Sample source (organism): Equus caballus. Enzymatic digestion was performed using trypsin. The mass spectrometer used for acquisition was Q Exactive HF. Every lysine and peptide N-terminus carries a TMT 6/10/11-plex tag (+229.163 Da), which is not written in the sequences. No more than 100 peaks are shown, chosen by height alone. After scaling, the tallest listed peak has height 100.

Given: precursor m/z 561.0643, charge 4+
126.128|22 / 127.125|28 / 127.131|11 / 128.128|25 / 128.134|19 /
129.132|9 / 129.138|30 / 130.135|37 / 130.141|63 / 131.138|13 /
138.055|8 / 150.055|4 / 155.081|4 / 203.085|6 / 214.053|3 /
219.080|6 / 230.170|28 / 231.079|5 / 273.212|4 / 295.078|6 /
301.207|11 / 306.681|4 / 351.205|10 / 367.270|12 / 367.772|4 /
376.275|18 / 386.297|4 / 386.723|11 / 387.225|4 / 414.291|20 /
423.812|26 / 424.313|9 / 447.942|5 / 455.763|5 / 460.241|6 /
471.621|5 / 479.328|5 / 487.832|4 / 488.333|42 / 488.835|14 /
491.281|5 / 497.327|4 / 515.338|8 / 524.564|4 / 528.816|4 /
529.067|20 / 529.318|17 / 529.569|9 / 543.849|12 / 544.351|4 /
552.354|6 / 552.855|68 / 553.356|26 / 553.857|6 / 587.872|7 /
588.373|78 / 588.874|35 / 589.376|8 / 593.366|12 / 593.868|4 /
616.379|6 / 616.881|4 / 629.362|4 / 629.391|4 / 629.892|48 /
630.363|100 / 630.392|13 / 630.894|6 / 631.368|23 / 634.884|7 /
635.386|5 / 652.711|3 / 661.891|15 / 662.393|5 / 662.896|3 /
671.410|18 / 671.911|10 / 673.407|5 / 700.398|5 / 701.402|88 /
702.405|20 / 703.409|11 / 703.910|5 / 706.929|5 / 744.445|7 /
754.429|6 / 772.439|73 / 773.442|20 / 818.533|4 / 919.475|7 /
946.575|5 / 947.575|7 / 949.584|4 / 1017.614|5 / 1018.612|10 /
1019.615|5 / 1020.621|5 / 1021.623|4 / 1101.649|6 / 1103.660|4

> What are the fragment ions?
376.275 y1 +K, 367.270 y2++ +K, 423.812 y3++ +L, 488.333 y4++ +E, 552.855 y5++ +E, 588.373 y6++ +A, 661.891 y7++ +M(+15.99), 301.207 b1 +A, 414.291 b2 +I, 515.338 b3 +T, 630.363 b4 +D, 701.402 b5 +A, 772.439 b6 +A, 919.475 b7 +M(+15.99), 479.328 y4-H2O++, 543.849 y5-H2O++, 629.892 y7-CH4SO++, 497.327 b3-H2O, 754.429 b6-H2O, 273.212 a1, 386.297 a2, 673.407 a5, 744.445 a6, 219.080 internal AM(+15.99), 295.078 internal M(+15.99)M(+15.99), 230.170 intact tag, 126.128 reporter ion, 127.125 reporter ion, 127.131 reporter ion, 128.128 reporter ion, 128.134 reporter ion, 129.132 reporter ion, 129.138 reporter ion, 130.135 reporter ion, 130.141 reporter ion, 131.138 reporter ion, 367.772 y2++ iso1, 424.313 y3++ iso1, 488.835 y4++ iso1, 544.351 y5-H2O++ iso1, 553.356 y5++ iso1, 553.857 y5++ iso2, 588.874 y6++ iso1, 589.376 y6++ iso2, 630.392 y7-CH4SO++ iso1, 630.894 y7-CH4SO++ iso2, 631.368 b4 iso1, 662.393 y7++ iso1, 662.896 y7++ iso2, 702.405 b5 iso1, 703.409 b5 iso2, 773.442 b6 iso1

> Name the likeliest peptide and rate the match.
AITDAAM(+15.99)M(+15.99)AEELKK (0.99)

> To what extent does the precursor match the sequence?
m/z calculated: 561.0664. Resulting error: -3.7 ppm.

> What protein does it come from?
Myosin-2 (MYH2, Q8MJV1), residues 1760 to 1773; the same sequence is also encoded elsewhere (other genes: 5).

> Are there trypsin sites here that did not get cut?
Missed cleavages: 1; C-terminal to K13.